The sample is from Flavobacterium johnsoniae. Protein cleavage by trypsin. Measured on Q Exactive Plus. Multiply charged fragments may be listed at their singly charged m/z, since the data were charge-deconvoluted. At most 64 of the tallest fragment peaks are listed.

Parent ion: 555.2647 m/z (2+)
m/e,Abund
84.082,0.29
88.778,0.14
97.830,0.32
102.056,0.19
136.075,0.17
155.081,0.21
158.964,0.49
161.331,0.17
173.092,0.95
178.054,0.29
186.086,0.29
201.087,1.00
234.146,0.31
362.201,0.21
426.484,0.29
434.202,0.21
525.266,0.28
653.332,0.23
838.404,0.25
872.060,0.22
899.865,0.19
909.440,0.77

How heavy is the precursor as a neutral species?
By the relation M = (m/z − 1.00728) × 2, M is 1108.515 Da.

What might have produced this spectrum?
AEANAQYQSK
Assignment confidence: high

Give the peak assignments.
84.08 imm. K-NH3
102.06 imm. E
136.08 imm. Y
173.09 a2
186.09 internal AN
201.09 b2
234.15 y2
362.20 y3
525.27 y4
838.40 y7
909.44 y8

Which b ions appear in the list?
b2.

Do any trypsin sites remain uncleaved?
Missed cleavages: none.